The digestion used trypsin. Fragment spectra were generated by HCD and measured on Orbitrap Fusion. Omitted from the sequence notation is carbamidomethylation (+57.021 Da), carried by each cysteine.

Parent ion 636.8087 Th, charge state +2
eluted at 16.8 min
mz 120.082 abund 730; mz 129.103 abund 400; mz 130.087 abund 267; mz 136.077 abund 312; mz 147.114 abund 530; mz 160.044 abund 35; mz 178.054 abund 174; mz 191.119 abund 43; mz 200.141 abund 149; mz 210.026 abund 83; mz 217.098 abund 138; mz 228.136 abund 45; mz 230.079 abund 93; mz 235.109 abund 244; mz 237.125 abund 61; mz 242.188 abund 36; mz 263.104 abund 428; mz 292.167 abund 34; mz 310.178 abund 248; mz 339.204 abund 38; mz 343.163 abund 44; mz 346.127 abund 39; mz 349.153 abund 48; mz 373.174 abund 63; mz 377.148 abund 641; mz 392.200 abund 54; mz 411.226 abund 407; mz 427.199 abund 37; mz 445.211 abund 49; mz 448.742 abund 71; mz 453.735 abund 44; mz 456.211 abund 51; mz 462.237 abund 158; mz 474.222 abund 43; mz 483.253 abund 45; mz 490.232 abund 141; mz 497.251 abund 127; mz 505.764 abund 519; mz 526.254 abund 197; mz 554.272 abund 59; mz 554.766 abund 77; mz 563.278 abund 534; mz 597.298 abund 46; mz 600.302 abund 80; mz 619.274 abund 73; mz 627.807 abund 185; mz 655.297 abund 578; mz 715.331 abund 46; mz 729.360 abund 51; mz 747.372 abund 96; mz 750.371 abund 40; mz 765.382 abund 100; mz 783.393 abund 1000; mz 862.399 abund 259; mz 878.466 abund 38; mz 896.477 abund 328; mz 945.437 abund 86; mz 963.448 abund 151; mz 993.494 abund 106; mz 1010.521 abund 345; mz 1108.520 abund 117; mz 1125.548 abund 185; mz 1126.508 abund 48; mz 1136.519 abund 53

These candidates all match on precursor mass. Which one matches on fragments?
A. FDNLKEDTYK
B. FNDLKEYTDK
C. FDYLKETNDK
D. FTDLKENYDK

A
For the b and y ions, the match counts are 20 for A, 13 for B, 7 for C and 4 for D.

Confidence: 99%
Ions assigned: imm F (120.08), y1-H2O (129.10), y1-NH3 (130.09), imm Y (136.08), y1 (147.11), NL-CO internal (200.14), NL internal (228.14), DN internal (230.08), a2 (235.11), LK internal (242.19), b2 (263.10), y2-H2O (292.17), y2 (310.18), DNL internal (343.16), EDT internal (346.13), a3 (349.15), KED internal (373.17), b3 (377.15), y6^2 (392.20), y3 (411.23), y7^2 (448.74), a4 (462.24), KEDT internal (474.22), b4 (490.23), y8-NH3^2 (497.25), y8^2 (505.76), y4 (526.25), y9-H2O^2 (554.27), y9-NH3^2 (554.77), y9^2 (563.28), precursor-H2O^2 (627.81), y5 (655.30), b6-H2O (729.36), b6 (747.37), y6-H2O (765.38), y6 (783.39), b7 (862.40), y7-H2O (878.47), y7 (896.48), b8-H2O (945.44), b8 (963.45), y8-NH3 (993.49), y8 (1010.52), y9-NH3 (1108.52), y9 (1125.55), b9 (1126.51)